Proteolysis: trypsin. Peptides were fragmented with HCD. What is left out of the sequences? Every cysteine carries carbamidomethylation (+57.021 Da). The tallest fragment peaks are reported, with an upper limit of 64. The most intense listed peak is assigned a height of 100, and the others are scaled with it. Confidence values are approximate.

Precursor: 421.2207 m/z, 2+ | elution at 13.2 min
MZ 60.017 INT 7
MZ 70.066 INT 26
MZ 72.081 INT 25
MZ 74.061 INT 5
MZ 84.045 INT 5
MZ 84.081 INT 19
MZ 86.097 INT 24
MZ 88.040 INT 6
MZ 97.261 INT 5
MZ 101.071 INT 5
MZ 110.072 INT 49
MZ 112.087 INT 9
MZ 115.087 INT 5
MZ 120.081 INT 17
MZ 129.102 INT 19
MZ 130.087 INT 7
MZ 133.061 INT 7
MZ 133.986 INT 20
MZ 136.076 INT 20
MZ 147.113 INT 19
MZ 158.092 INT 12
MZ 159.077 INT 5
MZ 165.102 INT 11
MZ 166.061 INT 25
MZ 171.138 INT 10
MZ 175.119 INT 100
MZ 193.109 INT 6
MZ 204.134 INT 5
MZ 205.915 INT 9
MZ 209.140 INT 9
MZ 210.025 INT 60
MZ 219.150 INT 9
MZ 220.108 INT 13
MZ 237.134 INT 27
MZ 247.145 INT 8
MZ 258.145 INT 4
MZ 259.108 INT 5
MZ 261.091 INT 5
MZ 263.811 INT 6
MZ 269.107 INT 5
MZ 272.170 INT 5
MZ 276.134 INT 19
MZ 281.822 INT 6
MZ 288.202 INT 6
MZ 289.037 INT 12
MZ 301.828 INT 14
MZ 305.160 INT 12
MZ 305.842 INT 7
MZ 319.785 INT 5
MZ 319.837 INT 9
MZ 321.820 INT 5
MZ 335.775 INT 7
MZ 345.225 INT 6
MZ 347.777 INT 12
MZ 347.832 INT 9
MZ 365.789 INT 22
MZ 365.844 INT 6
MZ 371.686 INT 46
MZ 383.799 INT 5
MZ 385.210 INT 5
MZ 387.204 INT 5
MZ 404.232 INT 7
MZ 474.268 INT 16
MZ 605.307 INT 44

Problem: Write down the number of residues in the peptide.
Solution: The peptide has 7 residues.

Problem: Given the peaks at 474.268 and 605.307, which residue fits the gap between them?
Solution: The gap is 131.039, which matches methionine (M), residue mass 131.040.

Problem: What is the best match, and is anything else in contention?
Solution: VHMEVAR, 99%

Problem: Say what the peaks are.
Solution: 72.081 imm. V, 84.045 imm. E-H2O, 110.072 imm. H, 112.087 imm. R-NH3, 158.092 y1-NH3, 175.119 y1, 209.140 a2, 237.134 b2, 345.225 y3, 371.686 y6^2, 474.268 y4, 605.307 y5

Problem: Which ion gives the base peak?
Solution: The m/z 175.119 peak is y1, meaning the last residue (R), charge 1+.

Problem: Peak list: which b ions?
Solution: b2.

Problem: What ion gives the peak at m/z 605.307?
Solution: Ion: y5. m/z: 605.307. Corresponds to the last 5 residues (MEVAR), charge 1+.